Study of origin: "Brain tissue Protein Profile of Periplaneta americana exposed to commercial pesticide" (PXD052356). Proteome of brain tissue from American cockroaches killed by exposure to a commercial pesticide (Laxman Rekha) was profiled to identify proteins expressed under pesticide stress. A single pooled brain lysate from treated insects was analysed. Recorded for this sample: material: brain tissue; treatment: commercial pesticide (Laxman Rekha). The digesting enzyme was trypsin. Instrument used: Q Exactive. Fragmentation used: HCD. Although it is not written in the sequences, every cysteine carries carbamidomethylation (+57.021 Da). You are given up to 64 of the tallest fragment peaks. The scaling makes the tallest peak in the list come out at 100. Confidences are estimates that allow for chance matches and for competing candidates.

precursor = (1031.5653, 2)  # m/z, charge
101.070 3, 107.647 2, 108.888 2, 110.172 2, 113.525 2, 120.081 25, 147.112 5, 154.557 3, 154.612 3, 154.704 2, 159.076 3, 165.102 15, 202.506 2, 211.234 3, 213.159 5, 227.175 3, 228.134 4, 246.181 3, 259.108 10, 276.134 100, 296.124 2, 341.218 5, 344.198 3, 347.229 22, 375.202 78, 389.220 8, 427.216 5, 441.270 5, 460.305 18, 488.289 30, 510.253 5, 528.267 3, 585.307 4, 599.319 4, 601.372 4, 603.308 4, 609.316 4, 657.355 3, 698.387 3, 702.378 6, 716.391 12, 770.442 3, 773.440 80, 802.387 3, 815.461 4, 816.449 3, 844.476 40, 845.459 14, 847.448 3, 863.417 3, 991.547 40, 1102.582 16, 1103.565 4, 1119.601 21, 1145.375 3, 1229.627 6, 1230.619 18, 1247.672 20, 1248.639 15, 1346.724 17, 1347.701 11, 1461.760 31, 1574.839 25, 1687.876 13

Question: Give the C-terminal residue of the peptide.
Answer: Lysine (K)

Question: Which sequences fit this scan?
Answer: FQVILDVQQFAPSEITVK (confidence 99%)

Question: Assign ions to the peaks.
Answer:
147.112,y1
246.181,y2
347.229,y3
773.440,y7
844.476,y8
991.547,y9
1119.601,y10
1247.672,y11
1346.724,y12
1461.760,y13
1574.839,y14
276.134,b2
375.202,b3
488.289,b4
601.372,b5
716.391,b6
815.461,b7
1102.582,y10-NH3
259.108,b2-NH3
698.387,b6-H2O
213.159,internal VI
227.175,internal IL
228.134,internal QV
341.218,internal QVI
427.216,internal PSEI
441.270,internal VILD
528.267,internal PSEIT
101.070,Q immonium
120.081,F immonium

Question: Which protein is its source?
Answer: SHSP domain-containing protein (ANN_15856, A0ABQ8SIJ9), residues 70 to 87.

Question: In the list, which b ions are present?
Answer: b2, b3, b4, b5, b6 and b7.

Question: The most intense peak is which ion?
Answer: Peak m/z 276.134 -> b2: the first 2 residues (FQ), charge 1+.

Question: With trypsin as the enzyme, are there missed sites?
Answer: Count: 0.